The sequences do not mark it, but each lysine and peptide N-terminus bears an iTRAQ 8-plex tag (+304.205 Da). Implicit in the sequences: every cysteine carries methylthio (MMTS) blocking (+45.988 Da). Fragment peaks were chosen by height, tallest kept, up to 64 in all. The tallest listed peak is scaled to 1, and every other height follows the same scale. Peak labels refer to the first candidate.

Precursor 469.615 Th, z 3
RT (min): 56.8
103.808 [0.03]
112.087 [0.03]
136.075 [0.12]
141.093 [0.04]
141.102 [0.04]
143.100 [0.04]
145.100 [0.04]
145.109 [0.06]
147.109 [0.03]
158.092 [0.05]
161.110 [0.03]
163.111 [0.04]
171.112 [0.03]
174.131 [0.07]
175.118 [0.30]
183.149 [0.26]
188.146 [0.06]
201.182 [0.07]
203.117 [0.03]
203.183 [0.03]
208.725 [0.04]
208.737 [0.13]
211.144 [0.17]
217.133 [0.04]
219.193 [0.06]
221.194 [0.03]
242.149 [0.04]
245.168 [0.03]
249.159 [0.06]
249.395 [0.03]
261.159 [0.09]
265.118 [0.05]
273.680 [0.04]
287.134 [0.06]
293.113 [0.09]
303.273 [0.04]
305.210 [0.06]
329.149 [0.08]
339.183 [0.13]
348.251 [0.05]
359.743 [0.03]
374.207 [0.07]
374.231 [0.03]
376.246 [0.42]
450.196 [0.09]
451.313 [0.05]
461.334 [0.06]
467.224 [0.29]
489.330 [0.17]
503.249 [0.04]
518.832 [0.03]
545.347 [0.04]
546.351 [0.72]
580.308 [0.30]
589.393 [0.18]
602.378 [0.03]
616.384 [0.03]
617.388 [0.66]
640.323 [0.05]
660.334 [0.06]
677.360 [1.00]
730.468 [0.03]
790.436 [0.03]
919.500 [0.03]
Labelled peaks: y(1) at 175.118; y(3) at 467.224; y(4) at 580.308; y(5) at 677.360; y(5) 2+ at 339.183; y(6) at 790.436; b(1) at 376.246; b(2) at 489.330; b(3) at 546.351; b(4) at 617.388; b(5) at 730.468; y(1)-NH3 at 158.092; y(2)-NH3 at 287.134; y(3)-NH3 at 450.196; y(5)-NH3 at 660.334; a(1) at 348.251; a(2) at 461.334; a(4) at 589.393; int(LG) at 171.112; int(LP-CO) at 183.149; int(LP) at 211.144; int(LGA) at 242.149; int(YE-CO) at 265.118; int(YE) at 293.113; int(PLY) at 374.207; int(PLYE) at 503.249; imm R-NH3 at 112.087; imm Y at 136.075; whole tag at 305.210
Candidate sequences: {"ALGALPLYER": 0.99}
Formula: C58[13C]7H107N16[15N]O17; Monoisotopic mass: 1405.8236 Da; Explained intensity: 78%; Cleavages seen: 8 of 9; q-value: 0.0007; Source protein: Cytochrome b-c1 complex subunit 7 (CFC21_068359, A0A9R1KPK8); Measured neutral mass: 1405.823 Da; Residues the ladder does not order: Y8-E9

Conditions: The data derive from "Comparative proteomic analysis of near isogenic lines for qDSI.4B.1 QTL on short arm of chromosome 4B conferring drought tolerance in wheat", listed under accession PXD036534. The biological source of the sample is Triticum aestivum. Sample details: strain: near-isogenic line pair qDSI.4B.1-8; material: flag leaf; time: 7 days after anthesis; fraction: 8. Enzyme: trypsin. Spectra were acquired on Q Exactive HF.